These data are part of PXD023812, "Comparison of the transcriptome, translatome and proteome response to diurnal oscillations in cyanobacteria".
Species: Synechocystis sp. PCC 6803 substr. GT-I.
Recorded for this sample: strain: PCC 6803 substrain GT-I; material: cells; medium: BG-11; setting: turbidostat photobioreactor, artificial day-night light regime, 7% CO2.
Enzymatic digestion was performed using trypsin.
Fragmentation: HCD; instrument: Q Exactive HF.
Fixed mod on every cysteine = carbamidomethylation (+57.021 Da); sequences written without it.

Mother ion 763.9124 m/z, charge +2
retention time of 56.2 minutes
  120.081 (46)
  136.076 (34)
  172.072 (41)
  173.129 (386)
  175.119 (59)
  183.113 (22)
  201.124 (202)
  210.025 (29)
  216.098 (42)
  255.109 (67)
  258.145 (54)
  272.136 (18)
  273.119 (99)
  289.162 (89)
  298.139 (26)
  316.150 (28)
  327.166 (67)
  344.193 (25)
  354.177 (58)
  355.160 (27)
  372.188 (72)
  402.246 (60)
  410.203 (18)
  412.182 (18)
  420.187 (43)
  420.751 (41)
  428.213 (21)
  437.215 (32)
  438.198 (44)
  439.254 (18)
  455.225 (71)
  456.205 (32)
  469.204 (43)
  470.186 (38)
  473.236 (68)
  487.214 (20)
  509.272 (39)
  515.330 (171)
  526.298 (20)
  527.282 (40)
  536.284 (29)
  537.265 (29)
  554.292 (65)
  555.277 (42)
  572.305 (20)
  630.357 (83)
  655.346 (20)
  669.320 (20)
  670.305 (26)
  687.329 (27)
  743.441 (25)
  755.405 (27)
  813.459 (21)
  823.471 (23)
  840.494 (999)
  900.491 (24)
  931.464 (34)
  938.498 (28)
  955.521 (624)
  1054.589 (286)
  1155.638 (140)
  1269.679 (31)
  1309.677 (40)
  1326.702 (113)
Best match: SLGNTVDPLDLINR [confident]
Calculated monoisotopic mass: 1525.8100 Da
Precursor error: +0.1 ppm
Backbone bonds with an ion: 12 of 13
From protein: Methionine--tRNA ligase (metG, Q55729)
Protein positions: 309-322
Organism: Synechocystis sp.
Residues the ladder does not order: S1-L2
Marked peaks: 840.494 [y7] | 955.521 [y8] | 173.129 [a2] | 1054.589 [y9] | 201.124 [b2] | 515.330 [y4] | 1155.638 [y10] | 1326.702 [y12] | 273.119 [internal GNT] | 289.162 [y2] | 630.357 [y5] | 372.188 [b4] | 455.225 [b5-H2O] | 473.236 [b5] | 255.109 [internal GNT-H2O] | 554.292 [b6-H2O] | 402.246 [y3] | 175.119 [y1] | 354.177 [b4-H2O] | 258.145 [b3] | 555.277 [b6-NH3] | 216.098 [internal NT] | 172.072 [internal GN] | 420.751 [y7²⁺] | 1309.677 [y12-NH3] | 456.205 [b5-NH3] | 1269.679 [y11] | 938.498 [y8-NH3] | 316.150 [internal TVD] | 687.329 [b7] | 355.160 [b4-NH3] | 755.405 [precursor-NH3²⁺] | 670.305 [b7-NH3] | 298.139 [internal TVD-H2O] | 743.441 [y6] | 344.193 [a4] | 823.471 [y7-NH3] | 183.113 [b2-H2O] | 572.305 [b6] | 669.320 [b7-H2O] | 655.346 [y12-NH3²⁺] | 272.136 [y2-NH3] | 439.254 [internal PLDL]